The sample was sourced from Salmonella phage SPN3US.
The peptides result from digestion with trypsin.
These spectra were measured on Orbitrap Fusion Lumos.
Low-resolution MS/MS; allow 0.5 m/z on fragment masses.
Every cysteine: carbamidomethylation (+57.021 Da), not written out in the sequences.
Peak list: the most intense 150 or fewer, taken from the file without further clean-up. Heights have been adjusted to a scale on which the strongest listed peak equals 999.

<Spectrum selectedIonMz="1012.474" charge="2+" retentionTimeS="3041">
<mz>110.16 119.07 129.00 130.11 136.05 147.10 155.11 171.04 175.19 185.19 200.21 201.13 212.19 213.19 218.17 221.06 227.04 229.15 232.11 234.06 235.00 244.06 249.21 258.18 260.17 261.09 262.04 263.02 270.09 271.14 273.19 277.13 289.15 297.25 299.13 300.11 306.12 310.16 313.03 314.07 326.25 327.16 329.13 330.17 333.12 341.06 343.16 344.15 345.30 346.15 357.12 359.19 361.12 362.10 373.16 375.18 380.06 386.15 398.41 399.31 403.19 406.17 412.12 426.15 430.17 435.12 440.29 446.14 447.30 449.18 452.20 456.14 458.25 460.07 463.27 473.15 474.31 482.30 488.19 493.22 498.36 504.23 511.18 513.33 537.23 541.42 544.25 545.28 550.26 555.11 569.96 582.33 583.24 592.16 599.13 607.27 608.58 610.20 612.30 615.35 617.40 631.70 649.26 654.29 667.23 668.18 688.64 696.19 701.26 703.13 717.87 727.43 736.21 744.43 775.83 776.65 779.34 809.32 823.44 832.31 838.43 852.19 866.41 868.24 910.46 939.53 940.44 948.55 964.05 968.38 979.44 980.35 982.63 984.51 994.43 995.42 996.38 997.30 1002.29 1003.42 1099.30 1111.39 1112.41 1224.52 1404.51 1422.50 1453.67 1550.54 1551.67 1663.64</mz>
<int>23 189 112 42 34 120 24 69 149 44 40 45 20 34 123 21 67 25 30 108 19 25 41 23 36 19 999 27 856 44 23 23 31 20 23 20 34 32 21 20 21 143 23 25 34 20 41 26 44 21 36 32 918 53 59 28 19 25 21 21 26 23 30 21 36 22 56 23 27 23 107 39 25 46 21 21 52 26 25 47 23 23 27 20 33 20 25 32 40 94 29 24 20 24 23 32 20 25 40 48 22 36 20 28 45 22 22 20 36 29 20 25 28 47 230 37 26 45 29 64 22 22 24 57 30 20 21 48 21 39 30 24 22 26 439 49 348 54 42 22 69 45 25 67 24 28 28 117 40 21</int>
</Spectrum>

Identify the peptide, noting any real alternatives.
1. TCVLPGGDIDGSREDYAAK: firm

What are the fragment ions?
y1 = 147.10; y2 = 218.17; y3 = 289.15; y4 = 452.20; y6 = 696.19; y8 = 939.53; y9 = 996.38; y10 = 1111.39; y11 = 1224.52; y14 = 1453.67; y15 = 1550.54; y15++ = 775.83; b2 = 262.04; b3 = 361.12; b4 = 474.31; y1-H2O = 129.00; y2-NH3 = 201.13; y5-NH3 = 550.26; y9-NH3 = 979.44; b2-H2O = 244.06; b3-H2O = 343.16; b4-H2O = 456.14; b6-H2O = 610.20; b7-H2O = 667.23; a2 = 234.06; a3 = 333.12; Imm-Y = 136.05; b3 M+1 = 362.10; b7-H2O M+1 = 668.18; y9 M+1 = 997.30; y10 M+1 = 1112.41; y15 M+1 = 1551.67

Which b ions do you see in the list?
b2, b3 and b4.